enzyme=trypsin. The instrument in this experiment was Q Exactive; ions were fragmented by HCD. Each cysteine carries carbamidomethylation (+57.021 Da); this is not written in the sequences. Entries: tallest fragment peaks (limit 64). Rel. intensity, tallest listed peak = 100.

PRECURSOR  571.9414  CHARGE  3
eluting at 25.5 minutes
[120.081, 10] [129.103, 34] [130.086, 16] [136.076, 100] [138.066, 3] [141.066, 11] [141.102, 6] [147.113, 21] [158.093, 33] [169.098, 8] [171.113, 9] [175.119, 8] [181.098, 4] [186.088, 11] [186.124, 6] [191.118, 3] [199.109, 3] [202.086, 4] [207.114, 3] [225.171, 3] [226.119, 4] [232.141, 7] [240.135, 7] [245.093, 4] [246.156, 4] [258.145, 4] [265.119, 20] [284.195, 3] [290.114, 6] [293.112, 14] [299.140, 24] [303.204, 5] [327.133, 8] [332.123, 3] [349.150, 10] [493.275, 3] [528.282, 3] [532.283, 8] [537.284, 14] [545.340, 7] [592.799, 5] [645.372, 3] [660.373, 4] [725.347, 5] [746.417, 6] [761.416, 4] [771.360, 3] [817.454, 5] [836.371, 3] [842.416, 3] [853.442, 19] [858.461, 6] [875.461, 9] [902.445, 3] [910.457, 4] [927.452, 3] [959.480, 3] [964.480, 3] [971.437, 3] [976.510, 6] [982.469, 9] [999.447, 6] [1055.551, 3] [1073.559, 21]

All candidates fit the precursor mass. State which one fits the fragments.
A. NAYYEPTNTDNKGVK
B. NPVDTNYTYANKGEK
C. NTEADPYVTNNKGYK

Candidate A: NAYYEPTNTDNKGVK. Matched b and y ions: 11 for A, 2 for B and 1 for C.

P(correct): 99%
Identified fragments:
* 129.103 = y1-H2O
* 130.086 = y1-NH3
* 136.076 = Y immonium
* 147.113 = y1
* 158.093 = a2
* 171.113 = int PT-CO
* 181.098 = int PT-H2O
* 186.088 = b2
* 186.124 = int KG
* 199.109 = int PT
* 265.119 = int YE-CO
* 293.112 = int YE
* 299.140 = int YY-CO
* 303.204 = y3
* 327.133 = int YY
* 332.123 = b3-NH3
* 349.150 = b3
* 528.282 = y10-H2O++
* 537.284 = y10++
* 545.340 = y5
* 592.799 = y11-H2O++
* 660.373 = y6
* 761.416 = y7
* 875.461 = y8
* 959.480 = y9-NH3
* 976.510 = y9
* 1055.551 = y10-H2O
* 1073.559 = y10